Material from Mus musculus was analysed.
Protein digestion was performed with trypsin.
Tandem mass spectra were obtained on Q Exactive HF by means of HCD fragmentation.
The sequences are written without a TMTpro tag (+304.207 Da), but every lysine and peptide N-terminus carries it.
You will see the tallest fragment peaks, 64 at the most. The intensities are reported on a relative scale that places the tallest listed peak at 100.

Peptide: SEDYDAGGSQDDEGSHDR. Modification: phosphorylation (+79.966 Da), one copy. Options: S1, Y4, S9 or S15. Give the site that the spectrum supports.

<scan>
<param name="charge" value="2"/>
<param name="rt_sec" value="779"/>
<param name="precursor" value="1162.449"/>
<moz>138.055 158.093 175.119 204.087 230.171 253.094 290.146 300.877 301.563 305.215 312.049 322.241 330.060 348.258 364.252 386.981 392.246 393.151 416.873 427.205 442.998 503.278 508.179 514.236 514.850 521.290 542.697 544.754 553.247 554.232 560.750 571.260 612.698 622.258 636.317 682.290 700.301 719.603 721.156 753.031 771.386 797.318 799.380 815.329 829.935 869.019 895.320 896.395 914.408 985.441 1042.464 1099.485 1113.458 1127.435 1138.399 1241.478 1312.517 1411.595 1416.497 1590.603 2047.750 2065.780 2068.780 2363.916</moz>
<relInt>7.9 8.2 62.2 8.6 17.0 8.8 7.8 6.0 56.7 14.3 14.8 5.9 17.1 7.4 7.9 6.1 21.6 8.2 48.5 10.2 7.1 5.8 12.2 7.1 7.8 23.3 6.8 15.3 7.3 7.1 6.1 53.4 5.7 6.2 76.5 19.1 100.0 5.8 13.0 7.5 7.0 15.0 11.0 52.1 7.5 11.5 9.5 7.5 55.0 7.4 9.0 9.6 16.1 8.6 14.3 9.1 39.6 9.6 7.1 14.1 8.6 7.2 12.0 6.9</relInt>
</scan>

Ion evidence (b4 at 799.380, b5 at 914.408 and b8 at 1099.485) fits S9, not Y4. With the modification on S9 there is a fit to y5 at 571.260, y6 at 700.301 and y7 at 815.329; with it on S15 there is not. Localization to S9 is in line with b2 at 521.290, b3 at 636.317 and b5 at 914.408; localization to S1 is not. Modified at S9: SEDYDAGGS[Phospho]QDDEGSHDR.

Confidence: 99%
Assignments:
ion	m/z
y1-17	158.093
y1	175.119
int HD	253.094
y2	290.146
tag ion	305.215
a1	364.252
b1	392.246
y3	427.205
b2-18	503.278
y4	514.236
b2	521.290
y5-18	553.247
y5-17	554.232
y5	571.260
b3	636.317
y6-18	682.290
y6	700.301
a4	771.386
y7-18	797.318
b4	799.380
y7	815.329
b5-18	896.395
b5	914.408
b6	985.441
b7	1042.464
b8	1099.485
p-98^2	1113.458
y10-98	1127.435
y12-98	1241.478
y13-98	1312.517
b11-98	1411.595
y15-98	1590.603